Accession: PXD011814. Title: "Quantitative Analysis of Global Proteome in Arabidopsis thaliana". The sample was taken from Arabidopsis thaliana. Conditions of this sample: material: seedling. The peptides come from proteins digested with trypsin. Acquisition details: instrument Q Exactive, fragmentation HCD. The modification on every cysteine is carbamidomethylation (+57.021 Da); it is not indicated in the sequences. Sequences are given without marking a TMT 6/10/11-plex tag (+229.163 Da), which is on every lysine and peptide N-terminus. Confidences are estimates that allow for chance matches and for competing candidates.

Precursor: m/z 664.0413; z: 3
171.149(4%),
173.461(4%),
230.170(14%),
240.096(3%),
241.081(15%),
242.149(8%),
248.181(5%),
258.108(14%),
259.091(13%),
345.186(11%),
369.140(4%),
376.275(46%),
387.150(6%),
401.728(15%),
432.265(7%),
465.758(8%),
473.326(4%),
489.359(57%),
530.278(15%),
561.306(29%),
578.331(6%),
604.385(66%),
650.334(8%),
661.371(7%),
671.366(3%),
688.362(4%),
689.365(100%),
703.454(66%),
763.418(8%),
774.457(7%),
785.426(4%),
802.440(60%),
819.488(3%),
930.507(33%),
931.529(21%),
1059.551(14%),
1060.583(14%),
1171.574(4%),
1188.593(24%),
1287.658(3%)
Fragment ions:
  376.275 y(1) +K
  489.359 y(2) +L
  604.385 y(3) +D
  703.454 y(4) +V
  432.265 b(2) +TT
  561.306 b(3) +E
  689.365 b(4) +Q
  930.507 b(6) +LQ
  1059.551 b(7) +E
  1188.593 b(8) +E
  1287.658 b(9) +V
  785.426 b(5)-NH3
  1171.574 b(8)-NH3
  661.371 a(4)
  240.096 int EQ-H2O
  241.081 int EE-H2O
  242.149 int QL
  258.108 int EQ
  259.091 int EE
  369.140 int QEE-H2O
  387.150 int QEE
  230.170 cleaved tag
Suggested sequence: TTEQLQEEVVDLK [99%]
Chemical formula: C81[13C]8H150N18[15N]2O30 | Explained intensity: 73% | Bonds covered: 10 of 12 | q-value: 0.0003 | Precursor neutral mass: 1989.102 Da | Order not shown by the fragments: T1-T2, L5-Q6